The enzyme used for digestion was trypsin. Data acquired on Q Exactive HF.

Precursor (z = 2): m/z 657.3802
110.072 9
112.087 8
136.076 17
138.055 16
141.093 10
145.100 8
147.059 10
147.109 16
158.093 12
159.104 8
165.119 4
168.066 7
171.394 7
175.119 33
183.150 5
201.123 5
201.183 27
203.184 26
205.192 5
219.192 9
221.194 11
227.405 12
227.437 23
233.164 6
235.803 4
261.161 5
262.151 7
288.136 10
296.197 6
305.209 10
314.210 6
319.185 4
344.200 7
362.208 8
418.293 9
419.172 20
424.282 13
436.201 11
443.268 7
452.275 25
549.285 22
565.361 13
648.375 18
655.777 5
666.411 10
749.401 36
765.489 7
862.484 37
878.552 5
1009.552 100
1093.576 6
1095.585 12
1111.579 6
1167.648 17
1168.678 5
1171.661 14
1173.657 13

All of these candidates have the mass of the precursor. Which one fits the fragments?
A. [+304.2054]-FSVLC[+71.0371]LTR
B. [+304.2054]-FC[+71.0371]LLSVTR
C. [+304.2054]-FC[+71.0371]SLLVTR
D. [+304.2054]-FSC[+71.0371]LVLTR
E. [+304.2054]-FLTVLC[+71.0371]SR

Result: E, [+304.2054]-FLTVLC[+71.0371]SR.

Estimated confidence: 0.90
Matched peaks: {"175.119": "y(1) +R", "262.151": "y(2) +S", "436.201": "y(3) +C[+71.0371]", "549.285": "y(4) +L", "749.401": "y(6) +TV", "862.484": "y(7) +L", "452.275": "b(1) +[+304.2054]-F", "565.361": "b(2) +L", "666.411": "b(3) +T", "765.489": "b(4) +V", "878.552": "b(5) +L", "158.093": "y(1)-NH3", "419.172": "y(3)-NH3", "424.282": "a(1)", "648.375": "precursor-H2O 2+", "296.197": "internal LTV-H2O", "314.210": "internal LTV", "112.087": "imm R-NH3"}